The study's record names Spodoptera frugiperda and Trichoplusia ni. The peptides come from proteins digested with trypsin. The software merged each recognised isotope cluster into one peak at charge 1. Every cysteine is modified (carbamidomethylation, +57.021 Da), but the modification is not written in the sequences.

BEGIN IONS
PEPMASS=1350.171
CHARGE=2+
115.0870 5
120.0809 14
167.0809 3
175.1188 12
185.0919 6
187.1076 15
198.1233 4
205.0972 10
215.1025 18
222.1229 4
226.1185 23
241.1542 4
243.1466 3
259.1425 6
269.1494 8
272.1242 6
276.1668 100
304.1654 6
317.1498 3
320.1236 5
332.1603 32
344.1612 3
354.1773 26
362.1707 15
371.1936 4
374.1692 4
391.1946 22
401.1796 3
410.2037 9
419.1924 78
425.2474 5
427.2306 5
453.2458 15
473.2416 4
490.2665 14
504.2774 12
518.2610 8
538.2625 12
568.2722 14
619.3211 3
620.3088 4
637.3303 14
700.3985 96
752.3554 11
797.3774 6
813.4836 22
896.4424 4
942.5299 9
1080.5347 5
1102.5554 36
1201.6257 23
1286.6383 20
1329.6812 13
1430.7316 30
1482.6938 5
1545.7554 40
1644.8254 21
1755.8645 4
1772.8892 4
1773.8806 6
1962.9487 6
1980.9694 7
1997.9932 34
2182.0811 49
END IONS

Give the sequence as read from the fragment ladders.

A neutral mass of 2698.327 Da follows from the precursor at m/z 1350.171 with charge 2+.

y ladder, read from the C-terminal end, beginning with water plus a proton (19.018):
y1 175.1188: +156.1010 = R
y2 276.1668: +101.0480 = T
y3 391.1946: +115.0278 = D
y4 504.2774: +113.0828 = L/I
y6 700.3985: +196.1211 = maybe P + V; order not shown
y7 813.4836: +113.0851 = L/I
y8 942.5299: +129.0463 = E
y9 1102.5554: +160.0255 = C(+57.02)
y10 1201.6257: +99.0703 = V
y11 1329.6812: +128.0555 = Q
y12 1430.7316: +101.0504 = T
y13 1545.7554: +115.0238 = D
y14 1644.8254: +99.0700 = V
y15 1772.8892: +128.0638 = Q
y17 1997.9932: +225.1040 = maybe P + Q; order not shown
y19 2182.0811: +184.0879 = maybe P + S; order not shown
Beyond the last y ion, up to the whole peptide (MH+): 517.25 = a gap (residues unknown)

We read the b series from the N-terminus, starting from a proton (1.007):
b2 215.1025: +214.0952 = maybe D + V; order not shown
b3 362.1707: +147.0682 = F
b4 419.1924: +57.0217 = G
b5 518.2610: +99.0686 = V

The steps fix {214.0952}FGV{184.0879}{225.1040}QVDTQVCEL{196.1211}LDTR, where a mass stands for residues that they leave open. L stands for leucine or isoleucine, which have the same mass.

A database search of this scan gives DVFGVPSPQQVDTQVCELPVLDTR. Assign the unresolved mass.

DV weighs 214.095, for the gap of 214.0952.
PS weighs 184.085, for the gap of 184.0879.
PQ weighs 225.111, for the gap of 225.1040.
PV weighs 196.121, for the gap of 196.1211.
The peptide's calculated mass is 2698.327 Da.

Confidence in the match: very strong
Fragment annotation: y2+ (276.1668) | y6+ (700.3985) | b4+ (419.1924) | y19+ (2182.0811) | y13+ (1545.7554) | y9+ (1102.5554) | y17+ (1997.9932) | y12+ (1430.7316) | PQQ internal (354.1773) | y10+ (1201.6257) | PQ internal (226.1185) | y3+ (391.1946) | y7+ (813.4836) | y14+ (1644.8254) | b2+ (215.1025) | b3+ (362.1707) | a2+ (187.1076) | PQQV internal (453.2458) | Imm-F (120.0809) | PQQVD internal (568.2722) | PSPQQV internal (637.3303) | a5+ (490.2665) | y11+ (1329.6812) | PSPQQ internal (538.2625) | y4+ (504.2774) | y1+ (175.1188) | FG internal (205.0972) | PSPQ internal (410.2037) | y8+ (942.5299) | b5+ (518.2610) | y17-NH3+ (1980.9694) | VFG internal (304.1654) | y15+ isotope (1773.8806) | PS internal (185.0919) | y2-NH3+ (259.1425) | y15-NH3+ (1755.8645) | y15+ (1772.8892) | y3-NH3+ (374.1692) | PQ-CO internal (198.1233) | b4-H2O+ (401.1796) | PS-H2O internal (167.0809) | b3-H2O+ (344.1612)